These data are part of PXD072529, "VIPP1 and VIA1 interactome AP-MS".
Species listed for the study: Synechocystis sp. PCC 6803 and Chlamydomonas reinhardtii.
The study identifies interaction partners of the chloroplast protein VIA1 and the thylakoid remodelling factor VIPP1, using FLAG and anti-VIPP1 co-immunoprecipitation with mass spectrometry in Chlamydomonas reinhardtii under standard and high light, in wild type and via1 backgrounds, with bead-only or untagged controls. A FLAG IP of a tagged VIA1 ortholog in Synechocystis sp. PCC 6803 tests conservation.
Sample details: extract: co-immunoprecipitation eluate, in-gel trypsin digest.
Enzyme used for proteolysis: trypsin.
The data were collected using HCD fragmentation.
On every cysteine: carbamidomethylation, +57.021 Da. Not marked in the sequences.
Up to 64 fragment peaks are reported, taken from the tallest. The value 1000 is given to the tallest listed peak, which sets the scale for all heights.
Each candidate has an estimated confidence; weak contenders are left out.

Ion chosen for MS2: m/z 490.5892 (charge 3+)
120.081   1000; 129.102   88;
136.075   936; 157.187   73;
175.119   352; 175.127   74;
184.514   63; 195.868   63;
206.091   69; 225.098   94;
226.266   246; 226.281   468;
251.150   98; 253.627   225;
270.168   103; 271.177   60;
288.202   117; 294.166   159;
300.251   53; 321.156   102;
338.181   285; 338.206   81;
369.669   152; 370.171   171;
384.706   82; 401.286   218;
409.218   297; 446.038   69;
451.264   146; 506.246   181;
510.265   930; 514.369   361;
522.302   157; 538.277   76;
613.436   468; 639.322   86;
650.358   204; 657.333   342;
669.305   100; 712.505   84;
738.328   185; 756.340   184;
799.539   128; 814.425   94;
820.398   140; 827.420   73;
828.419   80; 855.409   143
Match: LSHLAQYFTAYR
Confidence in the match: 99%
Mods: none
Molecular formula: C69H100N18O18
Calculated monoisotopic mass: 1468.7463 Da
Precursor mass error: -0.4 ppm
Explained intensity: 52%
Bonds covered: 8 of 11
Residues whose order the peaks leave open: L1-H3, A10-Y11
Ions assigned:
  120.081 F immonium
  136.075 Y immonium
  175.119 y1
  225.098 internal SH
  251.150 internal HL
  321.156 y2-NH3
  338.181 b3
  409.218 y3
  451.264 b4
  510.265 y4
  522.302 b5
  639.322 y5-H2O
  650.358 b6
  657.333 y5
  820.398 y6